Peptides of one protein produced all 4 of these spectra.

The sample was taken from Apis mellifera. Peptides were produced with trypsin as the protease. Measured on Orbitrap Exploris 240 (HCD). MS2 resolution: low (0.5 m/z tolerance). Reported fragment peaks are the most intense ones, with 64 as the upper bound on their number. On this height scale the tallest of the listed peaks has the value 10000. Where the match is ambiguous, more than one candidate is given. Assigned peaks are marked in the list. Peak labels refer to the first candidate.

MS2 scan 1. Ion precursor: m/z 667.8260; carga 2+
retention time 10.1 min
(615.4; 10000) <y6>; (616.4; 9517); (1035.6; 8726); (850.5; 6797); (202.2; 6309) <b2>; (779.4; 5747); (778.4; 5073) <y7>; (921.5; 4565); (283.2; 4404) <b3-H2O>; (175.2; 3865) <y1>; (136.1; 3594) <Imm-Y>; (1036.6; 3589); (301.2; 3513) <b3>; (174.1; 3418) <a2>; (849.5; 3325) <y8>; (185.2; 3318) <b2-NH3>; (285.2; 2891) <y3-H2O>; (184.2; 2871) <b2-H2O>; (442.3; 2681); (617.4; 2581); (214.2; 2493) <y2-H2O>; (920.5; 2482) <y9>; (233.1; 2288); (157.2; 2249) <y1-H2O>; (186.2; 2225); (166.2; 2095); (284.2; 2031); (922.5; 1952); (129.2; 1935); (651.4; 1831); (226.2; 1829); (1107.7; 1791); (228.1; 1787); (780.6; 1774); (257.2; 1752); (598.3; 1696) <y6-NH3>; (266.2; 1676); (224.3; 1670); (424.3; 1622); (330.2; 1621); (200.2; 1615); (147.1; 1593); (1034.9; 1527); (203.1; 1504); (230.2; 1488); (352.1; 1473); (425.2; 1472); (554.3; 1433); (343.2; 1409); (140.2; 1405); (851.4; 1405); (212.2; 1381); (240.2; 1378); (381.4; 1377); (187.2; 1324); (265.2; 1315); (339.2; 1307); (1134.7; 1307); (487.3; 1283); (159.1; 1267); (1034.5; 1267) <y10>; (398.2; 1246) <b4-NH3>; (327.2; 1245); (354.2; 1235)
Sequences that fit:
* NSVNAAYPSQAGR (very high, 99%)

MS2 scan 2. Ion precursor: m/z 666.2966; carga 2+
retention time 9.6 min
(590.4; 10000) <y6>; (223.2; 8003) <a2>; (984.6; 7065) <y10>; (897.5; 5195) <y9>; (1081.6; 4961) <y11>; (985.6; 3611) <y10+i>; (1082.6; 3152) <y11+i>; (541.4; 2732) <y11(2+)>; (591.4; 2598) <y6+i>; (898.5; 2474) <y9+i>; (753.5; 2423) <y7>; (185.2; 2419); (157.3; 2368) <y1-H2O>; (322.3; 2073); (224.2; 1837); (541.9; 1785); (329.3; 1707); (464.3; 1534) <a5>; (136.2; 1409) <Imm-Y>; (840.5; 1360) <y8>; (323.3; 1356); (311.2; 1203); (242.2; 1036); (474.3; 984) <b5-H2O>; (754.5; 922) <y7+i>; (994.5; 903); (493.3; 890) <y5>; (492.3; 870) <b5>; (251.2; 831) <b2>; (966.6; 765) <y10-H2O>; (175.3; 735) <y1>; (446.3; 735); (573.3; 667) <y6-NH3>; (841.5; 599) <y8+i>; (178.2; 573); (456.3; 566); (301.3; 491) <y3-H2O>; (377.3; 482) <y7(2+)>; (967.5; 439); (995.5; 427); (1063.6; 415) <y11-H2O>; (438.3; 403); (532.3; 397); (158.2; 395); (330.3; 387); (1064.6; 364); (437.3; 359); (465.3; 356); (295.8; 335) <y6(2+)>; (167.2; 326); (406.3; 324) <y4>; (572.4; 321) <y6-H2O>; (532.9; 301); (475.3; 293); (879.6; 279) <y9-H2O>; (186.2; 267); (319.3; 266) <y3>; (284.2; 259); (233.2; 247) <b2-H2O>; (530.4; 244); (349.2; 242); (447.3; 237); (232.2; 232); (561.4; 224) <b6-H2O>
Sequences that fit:
* SYPSGSYPSSGSR (very high, 99%)

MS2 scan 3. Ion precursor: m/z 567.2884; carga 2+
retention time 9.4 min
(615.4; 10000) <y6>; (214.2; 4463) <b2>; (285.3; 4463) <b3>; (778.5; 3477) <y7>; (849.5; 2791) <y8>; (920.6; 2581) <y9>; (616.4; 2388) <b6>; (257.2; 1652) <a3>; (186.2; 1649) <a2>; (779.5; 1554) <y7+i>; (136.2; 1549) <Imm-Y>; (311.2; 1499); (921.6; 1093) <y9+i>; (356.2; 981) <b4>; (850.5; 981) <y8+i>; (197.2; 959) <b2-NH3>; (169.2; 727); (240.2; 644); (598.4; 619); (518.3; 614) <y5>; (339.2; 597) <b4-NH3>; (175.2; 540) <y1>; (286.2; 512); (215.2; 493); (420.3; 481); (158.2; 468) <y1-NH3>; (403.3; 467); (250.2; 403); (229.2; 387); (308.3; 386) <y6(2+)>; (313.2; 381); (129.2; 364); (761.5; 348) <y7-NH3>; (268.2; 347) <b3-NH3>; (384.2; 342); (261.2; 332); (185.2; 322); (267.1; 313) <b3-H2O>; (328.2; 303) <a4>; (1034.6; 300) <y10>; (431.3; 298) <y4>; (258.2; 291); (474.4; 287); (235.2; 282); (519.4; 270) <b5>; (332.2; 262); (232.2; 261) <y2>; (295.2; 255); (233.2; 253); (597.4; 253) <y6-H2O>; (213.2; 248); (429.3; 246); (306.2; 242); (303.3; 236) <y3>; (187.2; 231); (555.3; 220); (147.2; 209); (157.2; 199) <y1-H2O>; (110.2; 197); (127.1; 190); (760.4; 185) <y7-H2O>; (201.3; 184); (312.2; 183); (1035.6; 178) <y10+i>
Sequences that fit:
* VNAAYPSQAGR (very high, 99%)

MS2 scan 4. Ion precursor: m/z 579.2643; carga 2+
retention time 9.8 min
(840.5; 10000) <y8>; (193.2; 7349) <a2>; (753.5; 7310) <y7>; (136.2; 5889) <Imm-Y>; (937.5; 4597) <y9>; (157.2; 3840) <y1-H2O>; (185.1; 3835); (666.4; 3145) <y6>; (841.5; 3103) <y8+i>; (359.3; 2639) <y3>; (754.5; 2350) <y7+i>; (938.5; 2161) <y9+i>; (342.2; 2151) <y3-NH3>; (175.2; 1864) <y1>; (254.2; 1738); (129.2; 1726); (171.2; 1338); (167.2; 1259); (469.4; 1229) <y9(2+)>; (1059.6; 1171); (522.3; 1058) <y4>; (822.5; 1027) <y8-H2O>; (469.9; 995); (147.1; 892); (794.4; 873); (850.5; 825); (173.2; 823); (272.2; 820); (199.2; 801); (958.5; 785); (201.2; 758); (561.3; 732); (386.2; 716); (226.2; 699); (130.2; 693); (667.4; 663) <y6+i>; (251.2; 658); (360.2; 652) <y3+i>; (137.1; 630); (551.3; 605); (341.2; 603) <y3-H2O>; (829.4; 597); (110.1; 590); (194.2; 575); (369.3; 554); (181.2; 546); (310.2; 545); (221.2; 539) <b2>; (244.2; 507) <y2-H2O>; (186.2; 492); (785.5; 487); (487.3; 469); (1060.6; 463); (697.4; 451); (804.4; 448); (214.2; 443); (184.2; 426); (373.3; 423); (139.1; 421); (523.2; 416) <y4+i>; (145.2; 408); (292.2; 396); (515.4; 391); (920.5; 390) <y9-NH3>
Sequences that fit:
* GYPSSSGYPSR (very high, 99%)

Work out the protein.
Collagen alpha-1(IV) chain isoform X1 (LOC725926, A0A7M7G9D4).

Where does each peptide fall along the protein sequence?
GYPSSSGYPSR (188-198), SYPSGSYPSSGSR (263-275), NSVNAAYPSQAGR (293-305), VNAAYPSQAGR (295-305).

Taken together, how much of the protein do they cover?
The covered part amounts to 37 of 444 residues (8%).